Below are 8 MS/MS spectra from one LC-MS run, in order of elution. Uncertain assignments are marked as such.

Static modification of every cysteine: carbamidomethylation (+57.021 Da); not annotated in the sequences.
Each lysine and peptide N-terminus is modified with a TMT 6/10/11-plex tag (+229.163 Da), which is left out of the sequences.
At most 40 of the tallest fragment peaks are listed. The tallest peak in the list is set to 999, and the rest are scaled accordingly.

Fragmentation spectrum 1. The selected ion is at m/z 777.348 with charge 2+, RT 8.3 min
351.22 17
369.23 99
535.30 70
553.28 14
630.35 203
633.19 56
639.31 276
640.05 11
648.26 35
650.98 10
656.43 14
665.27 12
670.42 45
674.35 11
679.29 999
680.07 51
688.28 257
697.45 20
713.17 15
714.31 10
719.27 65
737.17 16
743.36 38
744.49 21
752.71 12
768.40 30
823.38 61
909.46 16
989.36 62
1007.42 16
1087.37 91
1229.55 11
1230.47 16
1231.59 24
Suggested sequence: S[+79.9663]KS[+79.9663]PS[+79.9663]PPR
Est. probability: 85%
Runners-up: n/a
PTMs: phosphorylation on S1, phosphorylation on S3 and phosphorylation on S5; Bonds covered: 1 of 7; Source protein: Apoptotic chromatin condensation inducer in the nucleus (ACIN1, Q9UKV3); Position in protein: 384-391
Peak assignments: y3 or a1 = 369.23 | y5-H3PO4 = 535.30 | y5 = 633.19 | b2-H3PO4 = 656.43 | p-H2O²⁺ = 768.40 | b3-H3PO4 = 823.38 | b5-H3PO4 = 1087.37

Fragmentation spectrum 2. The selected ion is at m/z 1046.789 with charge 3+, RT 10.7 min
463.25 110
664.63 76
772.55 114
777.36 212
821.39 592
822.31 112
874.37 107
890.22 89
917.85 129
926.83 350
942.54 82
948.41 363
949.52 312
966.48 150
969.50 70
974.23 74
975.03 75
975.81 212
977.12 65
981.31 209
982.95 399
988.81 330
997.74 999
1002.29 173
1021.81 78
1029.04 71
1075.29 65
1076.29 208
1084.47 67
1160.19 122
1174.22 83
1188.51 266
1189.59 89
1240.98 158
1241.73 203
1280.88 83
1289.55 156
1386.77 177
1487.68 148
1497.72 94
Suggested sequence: TLNGGSDAQDGNQPQHN[+0.9840]GES[+79.9663]NEDSK
Est. probability: 85%
Runners-up: n/a
PTMs: deamidation on N17 and phosphorylation on S20; Bonds covered: 9 of 24; Source protein: PC4 and SFRS1-interacting protein (PSIP1, O75475); Position in protein: 477-501
Peak assignments: y2 = 463.25 | y10-H3PO4²⁺ = 664.63 | y12-H3PO4²⁺ = 777.36 | y5 = 821.39 | y5+i = 822.31 | b7 = 874.37 | y13²⁺ = 890.22 | y15-H3PO4²⁺ = 926.83 | y15²⁺ = 975.81 | b17²⁺ = 982.95 | b19²⁺ = 1076.29 | y18-H3PO4²⁺ = 1084.47 | b10 = 1188.51 | b10+i = 1189.59 | b22²⁺ = 1280.88 | y9 or b23-H3PO4²⁺ = 1289.55 | b13 = 1487.68

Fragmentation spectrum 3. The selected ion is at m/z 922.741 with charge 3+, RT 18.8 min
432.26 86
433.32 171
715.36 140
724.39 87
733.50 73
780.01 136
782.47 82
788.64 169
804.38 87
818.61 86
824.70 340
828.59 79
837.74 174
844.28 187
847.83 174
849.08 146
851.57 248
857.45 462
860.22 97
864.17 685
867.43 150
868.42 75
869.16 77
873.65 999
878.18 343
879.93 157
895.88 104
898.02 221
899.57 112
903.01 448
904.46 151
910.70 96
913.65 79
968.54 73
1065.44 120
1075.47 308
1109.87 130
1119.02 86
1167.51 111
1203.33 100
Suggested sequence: SDAPDSTGDQPGLHQDNSS[+79.9663]N[+0.9840]GK
Est. probability: 45%
Runners-up: SDAPDSTGDQPGLHQDN[+0.9840]SS[+79.9663]NGK, 5%
Peak assignments (best match): b2 = 432.26 | y2 = 433.32 | y4 or b5 = 715.36 | y12-H3PO4²⁺ = 733.50 | y12²⁺ = 782.47 | b14²⁺ = 804.38 | b9 = 1075.47 | b19²⁺ = 1109.87 | b20²⁺ = 1167.51

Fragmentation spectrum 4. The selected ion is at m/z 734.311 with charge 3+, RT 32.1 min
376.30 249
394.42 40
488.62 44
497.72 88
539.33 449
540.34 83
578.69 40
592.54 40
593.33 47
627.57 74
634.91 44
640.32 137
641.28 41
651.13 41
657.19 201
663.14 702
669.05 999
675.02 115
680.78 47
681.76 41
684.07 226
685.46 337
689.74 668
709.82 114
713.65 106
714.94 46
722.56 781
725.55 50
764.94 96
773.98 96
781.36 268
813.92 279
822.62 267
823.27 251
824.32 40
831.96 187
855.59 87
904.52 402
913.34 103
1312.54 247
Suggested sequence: QLS[+79.9663]GQS[+79.9663]TSS[+79.9663]DTTYK
Est. probability: 15%
Runners-up: QLS[+79.9663]GQST[+79.9663]SS[+79.9663]DTTYK, 15%; QLS[+79.9663]GQSTS[+79.9663]S[+79.9663]DTTYK, 15%; QLS[+79.9663]GQS[+79.9663]TS[+79.9663]SDTTYK, 10%
The site of the modification is ambiguous.
Peak assignments (best match): y1 = 376.30 | b7-H3PO4²⁺ = 497.72 | y2 = 539.33 | y3 = 640.32 | y3+i = 641.28 | y9-H2O²⁺ = 680.78 | y9²⁺ = 689.74 | b5-H3PO4 = 725.55 | b11²⁺ = 781.36 | b5 = 823.27 | b5+i = 824.32 | b12²⁺ = 831.96 | b13-H2O²⁺ = 904.52 | b13²⁺ or y13-H2O²⁺ = 913.34

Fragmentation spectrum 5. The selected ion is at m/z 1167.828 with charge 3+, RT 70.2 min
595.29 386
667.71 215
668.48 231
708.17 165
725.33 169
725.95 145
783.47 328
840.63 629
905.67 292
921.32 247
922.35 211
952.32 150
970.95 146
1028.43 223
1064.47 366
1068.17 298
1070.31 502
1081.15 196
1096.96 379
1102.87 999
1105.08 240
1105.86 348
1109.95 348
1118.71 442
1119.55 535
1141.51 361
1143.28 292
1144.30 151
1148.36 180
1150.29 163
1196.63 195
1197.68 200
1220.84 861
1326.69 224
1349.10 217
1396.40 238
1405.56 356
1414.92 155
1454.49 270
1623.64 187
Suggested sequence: SYDKPAVDDDDEGMET[+79.9663]LEEDTEESSR at M+1
Est. probability: 70%
Runners-up: SYDKPAVDDDDEGMETLEEDTEES[+79.9663]SR at M+1, 10%; SYDKPAVDDDDEGMETLEEDTEESS[+79.9663]R at M+1, 5%
The site of the modification is ambiguous.
Source protein: Partitioning defective 3 homolog (PARD3, Q8TEW0); Position in protein: 932-957
Peak assignments (best match): b3 = 595.29 | y6 = 708.17 | b9²⁺ = 725.33 | b11²⁺ = 840.63 | y8 = 952.32 | b16-H3PO4²⁺ = 1105.08 | y19²⁺ = 1141.51

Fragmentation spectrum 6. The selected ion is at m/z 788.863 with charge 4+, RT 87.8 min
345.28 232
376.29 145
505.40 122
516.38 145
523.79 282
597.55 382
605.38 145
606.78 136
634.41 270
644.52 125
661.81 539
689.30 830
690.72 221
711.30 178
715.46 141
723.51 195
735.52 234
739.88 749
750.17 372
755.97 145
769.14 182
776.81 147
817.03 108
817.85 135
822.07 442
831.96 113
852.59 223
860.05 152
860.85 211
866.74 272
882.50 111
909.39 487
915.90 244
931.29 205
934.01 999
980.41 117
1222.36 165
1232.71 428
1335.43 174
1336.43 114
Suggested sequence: VISDS[+79.9663]ES[+79.9663]DIGGS[+79.9663]DVEFKPDTK
Est. probability: 50%
Runners-up: VIS[+79.9663]DS[+79.9663]ESDIGGS[+79.9663]DVEFKPDTK, 25%; VIS[+79.9663]DSES[+79.9663]DIGGS[+79.9663]DVEFKPDTK, 15%
The site of the modification is ambiguous.
Source protein: DNA mismatch repair protein Msh6 (MSH6, P52701); Position in protein: 250-270
Peak assignments (best match): y4²⁺ = 345.28 | y1 = 376.29 | y5²⁺ = 523.79 | y6²⁺ = 597.55 | y12³⁺ = 606.78 | y13³⁺ or b4 = 644.52 | y7²⁺ = 661.81 | y4 = 689.30 | y8²⁺ = 711.30 | y9²⁺ = 769.14 | y11-H3PO4²⁺ = 831.96 | y10²⁺ = 852.59 | b14-H3PO4²⁺ or b13²⁺ = 866.74 | y12²⁺ = 909.39 | b14²⁺ = 915.90 | b15-H3PO4²⁺ = 931.29 | b15²⁺ = 980.41 | b8 = 1222.36 | b17²⁺ = 1232.71 | b9 = 1335.43 | b9+i = 1336.43

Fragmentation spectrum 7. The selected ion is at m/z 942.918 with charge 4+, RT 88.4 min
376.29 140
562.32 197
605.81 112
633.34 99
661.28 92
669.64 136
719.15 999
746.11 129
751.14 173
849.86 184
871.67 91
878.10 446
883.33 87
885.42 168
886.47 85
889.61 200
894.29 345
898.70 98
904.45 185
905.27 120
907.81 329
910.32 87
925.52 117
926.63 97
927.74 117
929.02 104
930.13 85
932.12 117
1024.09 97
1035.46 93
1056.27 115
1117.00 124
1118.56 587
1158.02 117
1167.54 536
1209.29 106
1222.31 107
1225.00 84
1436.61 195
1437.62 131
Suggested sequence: VEGS[+79.9663]PTEEANLPTELQDNS[+79.9663]LS[+79.9663]PAASEAGEK
Est. probability: 30%
Runners-up: VEGS[+79.9663]PTEEANLPTELQDNSLS[+79.9663]PAAS[+79.9663]EAGEK, 25%; VEGS[+79.9663]PTEEANLPT[+79.9663]ELQDNSLS[+79.9663]PAASEAGEK, 15%; VEGS[+79.9663]PTEEANLPTELQDNS[+79.9663]LSPAAS[+79.9663]EAGEK, 5%
The site of the modification is ambiguous.
Peak assignments (best match): y1 = 376.29 | y3 = 562.32 | y4 = 633.34 | b11²⁺ or y12-H3PO4²⁺ = 719.15 | y18²⁺ = 1118.56 | y19-H2O²⁺ = 1158.02 | b11 = 1436.61

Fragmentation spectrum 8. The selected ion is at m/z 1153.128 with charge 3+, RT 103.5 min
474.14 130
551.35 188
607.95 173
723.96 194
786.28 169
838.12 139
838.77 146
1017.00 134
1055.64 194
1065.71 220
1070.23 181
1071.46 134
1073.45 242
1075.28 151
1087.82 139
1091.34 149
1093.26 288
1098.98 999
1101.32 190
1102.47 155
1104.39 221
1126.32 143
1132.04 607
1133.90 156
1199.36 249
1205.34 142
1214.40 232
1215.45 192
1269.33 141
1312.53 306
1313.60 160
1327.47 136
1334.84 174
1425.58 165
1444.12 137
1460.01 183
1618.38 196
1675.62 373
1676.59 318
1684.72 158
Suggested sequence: EDNS[+79.9663]EGEEILEEVGGDLEEEDDHHM[+15.9949]EF
Est. probability: 90%
Runners-up: n/a
PTMs: phosphorylation on S4 and oxidation on M25; Bonds covered: 8 of 26; Source protein: Chromodomain-helicase-DNA-binding protein 4 (CHD4, Q14839); Position in protein: 425-451
Peak assignments: b2 = 474.14 | b8-H3PO4²⁺ = 551.35 | y11²⁺ = 723.96 | b5-H3PO4 = 786.28 | y14²⁺ = 838.77 | y17²⁺ = 1017.00 | b26-H3PO4³⁺ = 1065.71 | b7 = 1070.23 | y18²⁺ = 1073.45 | y8 = 1075.28 | b8-H3PO4 = 1101.32 | b8-H3PO4+i = 1102.47 | b8 = 1199.36 | b9-H3PO4 = 1214.40 | b9-H3PO4+i = 1215.45 | b9 = 1312.53 | b9+i = 1313.60 | b10 = 1425.58 | y14 = 1675.62 | y14+i = 1676.59 | b13-H3PO4 = 1684.72

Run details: Species: Homo sapiens. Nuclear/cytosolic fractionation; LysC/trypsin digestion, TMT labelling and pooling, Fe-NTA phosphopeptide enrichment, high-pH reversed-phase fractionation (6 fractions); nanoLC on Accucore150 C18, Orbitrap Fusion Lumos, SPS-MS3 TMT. Conditions of this sample: strain: HEK293T; material: cells; extract: phosphopeptide enrichment (Fe-NTA); fraction: 2. The proteins were cleaved with trypsin. Instrument used: Orbitrap Fusion Lumos. Fragmentation used: CID. Fragments were measured at unit resolution, so match them within 0.5 m/z.